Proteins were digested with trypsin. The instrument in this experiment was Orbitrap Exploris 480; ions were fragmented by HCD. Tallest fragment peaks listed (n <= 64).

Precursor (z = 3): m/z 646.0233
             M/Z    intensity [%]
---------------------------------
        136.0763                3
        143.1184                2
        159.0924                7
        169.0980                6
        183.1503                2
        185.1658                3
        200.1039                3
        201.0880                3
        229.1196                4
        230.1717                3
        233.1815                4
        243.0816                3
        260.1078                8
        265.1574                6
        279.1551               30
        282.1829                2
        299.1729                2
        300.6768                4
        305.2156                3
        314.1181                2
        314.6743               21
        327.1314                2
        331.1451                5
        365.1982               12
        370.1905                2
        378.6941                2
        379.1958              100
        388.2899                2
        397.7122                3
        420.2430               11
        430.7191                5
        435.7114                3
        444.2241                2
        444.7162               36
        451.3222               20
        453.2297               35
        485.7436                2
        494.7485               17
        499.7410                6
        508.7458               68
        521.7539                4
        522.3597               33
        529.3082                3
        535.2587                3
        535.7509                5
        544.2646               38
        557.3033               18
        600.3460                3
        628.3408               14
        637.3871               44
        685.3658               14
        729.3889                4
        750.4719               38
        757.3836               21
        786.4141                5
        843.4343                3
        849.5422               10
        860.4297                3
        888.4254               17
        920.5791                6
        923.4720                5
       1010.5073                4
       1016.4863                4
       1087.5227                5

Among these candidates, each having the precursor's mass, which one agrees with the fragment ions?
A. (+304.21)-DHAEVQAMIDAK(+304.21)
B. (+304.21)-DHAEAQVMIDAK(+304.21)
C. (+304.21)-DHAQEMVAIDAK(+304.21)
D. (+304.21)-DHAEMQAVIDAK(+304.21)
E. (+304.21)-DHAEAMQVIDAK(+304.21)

Option D. b and y ion matches: 11 for A, 11 for B, 13 for C, 19 for D and 14 for E.

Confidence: almost certain, 99%
Peak identities:
| m/z | ion |
|---|---|
| 451.3222 | y(1) |
| 522.3597 | y(2) |
| 637.3871 | y(3) |
| 750.4719 | y(4) |
| 849.5422 | y(5) |
| 920.5791 | y(6) |
| 420.2430 | b(1) |
| 557.3033 | b(2) |
| 279.1551 | b(2)^2 |
| 628.3408 | b(3) |
| 314.6743 | b(3)^2 |
| 757.3836 | b(4) |
| 379.1958 | b(4)^2 |
| 888.4254 | b(5) |
| 444.7162 | b(5)^2 |
| 1016.4863 | b(6) |
| 508.7458 | b(6)^2 |
| 1087.5227 | b(7) |
| 544.2646 | b(7)^2 |
| 370.1905 | b(4)-H2O^2 |
| 435.7114 | b(5)-H2O^2 |
| 499.7410 | b(6)-H2O^2 |
| 535.2587 | b(7)-H2O^2 |
| 535.7509 | b(7)-NH3^2 |
| 529.3082 | a(2) |
| 600.3460 | a(3) |
| 729.3889 | a(4) |
| 860.4297 | a(5) |
| 200.1039 | QA internal |
| 201.0880 | AE internal |
| 229.1196 | ID internal |
| 260.1078 | MQ internal |
| 299.1729 | QAV internal |
| 331.1451 | MQA internal |
| 305.2156 | tag ion |